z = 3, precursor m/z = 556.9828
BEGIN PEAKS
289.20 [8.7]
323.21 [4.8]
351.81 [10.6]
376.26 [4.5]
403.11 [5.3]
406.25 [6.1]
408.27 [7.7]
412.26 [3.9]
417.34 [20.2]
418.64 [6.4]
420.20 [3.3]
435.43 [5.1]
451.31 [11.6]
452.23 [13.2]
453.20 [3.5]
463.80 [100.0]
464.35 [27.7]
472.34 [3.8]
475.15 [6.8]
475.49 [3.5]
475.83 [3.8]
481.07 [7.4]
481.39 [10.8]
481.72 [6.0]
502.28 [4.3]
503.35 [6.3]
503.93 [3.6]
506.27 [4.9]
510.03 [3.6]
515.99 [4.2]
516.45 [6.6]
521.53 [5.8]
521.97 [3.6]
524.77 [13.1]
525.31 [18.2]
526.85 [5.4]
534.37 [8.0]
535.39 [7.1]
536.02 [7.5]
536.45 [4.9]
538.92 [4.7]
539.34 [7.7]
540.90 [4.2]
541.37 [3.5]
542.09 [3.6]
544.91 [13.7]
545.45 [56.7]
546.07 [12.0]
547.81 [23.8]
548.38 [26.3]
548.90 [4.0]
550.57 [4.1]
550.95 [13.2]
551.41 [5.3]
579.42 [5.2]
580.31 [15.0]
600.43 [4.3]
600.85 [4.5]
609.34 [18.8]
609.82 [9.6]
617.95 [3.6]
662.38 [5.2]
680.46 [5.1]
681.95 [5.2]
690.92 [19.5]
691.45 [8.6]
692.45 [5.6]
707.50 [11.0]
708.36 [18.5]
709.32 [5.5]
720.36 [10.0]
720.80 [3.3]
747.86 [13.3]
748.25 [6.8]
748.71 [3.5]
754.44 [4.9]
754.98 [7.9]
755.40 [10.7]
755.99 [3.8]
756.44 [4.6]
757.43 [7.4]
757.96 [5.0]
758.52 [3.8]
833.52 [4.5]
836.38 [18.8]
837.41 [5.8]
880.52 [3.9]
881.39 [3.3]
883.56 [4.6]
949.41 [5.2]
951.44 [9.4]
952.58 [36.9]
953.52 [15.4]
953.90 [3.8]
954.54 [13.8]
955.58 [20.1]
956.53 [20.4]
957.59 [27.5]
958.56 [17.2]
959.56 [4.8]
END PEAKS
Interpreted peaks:
m/z 289.20: y2 +NR
m/z 452.23: y3 +Y
m/z 580.31: y4 +Q
m/z 708.36: y5 +Q
m/z 836.38: y6 +Q
m/z 949.41: y7 +L
m/z 524.77: y8++ +V
m/z 720.36: b4
m/z 833.52: b5 +L
m/z 417.34: b5++
m/z 481.39: b6++ +Q
m/z 545.45: b7++ +Q
m/z 609.34: b8++ +Q
m/z 690.92: b9++ +Y
m/z 747.86: b10++ +N
m/z 453.20: y3 iso1
m/z 709.32: y5 iso1
m/z 837.41: y6 iso1
Best hit: K(tmtpro)STVLQQQYNR (confidence 0.85); (tmtpro)-KSTVLQQQYNR (confidence 0.05)
Localization is not certain.
Modified residues: a TMTpro tag on K1
Calculated monoisotopic mass: 1667.9280 Da
Precursor mass error: -0.8 ppm
Share of listed intensity explained: 26%
Cleavages seen: 8 of 10
Protein: Talin-1 (TLN1, Q9Y490)
Position in protein: 428-438
Taxon: Homo sapiens
Measured neutral mass: 1667.927 Da
Order taken from the database: K1-T3

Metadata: Material from Homo sapiens was analysed. Recorded for this sample: material: cultured cells; mixed conditions: mesothelioma patient-derived cell lines 7T, 8T, 13T and healthy primary control cells. The proteins underwent trypsin digestion. Fragmentation by CID; spectra measured on Orbitrap Fusion Lumos. Fragment m/z values are accurate only to about 0.5.